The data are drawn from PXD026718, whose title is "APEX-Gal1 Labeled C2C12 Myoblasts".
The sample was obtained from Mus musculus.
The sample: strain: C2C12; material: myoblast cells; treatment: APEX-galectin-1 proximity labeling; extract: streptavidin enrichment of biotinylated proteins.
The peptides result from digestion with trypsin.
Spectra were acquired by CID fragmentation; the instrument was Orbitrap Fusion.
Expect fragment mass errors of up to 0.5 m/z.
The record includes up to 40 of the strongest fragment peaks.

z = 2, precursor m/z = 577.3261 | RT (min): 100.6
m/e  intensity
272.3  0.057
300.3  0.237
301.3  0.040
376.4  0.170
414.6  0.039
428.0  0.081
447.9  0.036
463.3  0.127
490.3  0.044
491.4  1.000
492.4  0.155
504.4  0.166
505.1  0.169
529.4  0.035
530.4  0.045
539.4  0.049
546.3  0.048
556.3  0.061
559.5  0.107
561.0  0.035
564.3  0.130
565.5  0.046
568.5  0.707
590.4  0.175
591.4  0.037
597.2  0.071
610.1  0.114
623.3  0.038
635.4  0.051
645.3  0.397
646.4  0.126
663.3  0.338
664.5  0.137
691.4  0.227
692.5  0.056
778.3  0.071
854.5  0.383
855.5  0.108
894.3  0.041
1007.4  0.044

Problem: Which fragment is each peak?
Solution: [(376.4, "y1"), (491.4, "y2"), (590.4, "y3"), (691.4, "y4"), (854.5, "y5"), (428.0, "y5++"), (300.3, "b2"), (463.3, "b3"), (564.3, "b4"), (663.3, "b5"), (778.3, "b6"), (546.3, "b4-H2O"), (645.3, "b5-H2O"), (272.3, "a2"), (635.4, "a5"), (568.5, "p-H2O++"), (492.4, "y2 isotope"), (565.5, "b4 isotope"), (591.4, "y3 isotope"), (646.4, "b5-H2O isotope"), (664.5, "b5 isotope"), (692.5, "y4 isotope"), (855.5, "y5 isotope")]

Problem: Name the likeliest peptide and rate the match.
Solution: {"LWYTVDK[TMT6plex]": "near certain, 98%"}

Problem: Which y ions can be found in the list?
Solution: y1, y2, y3, y4 and y5.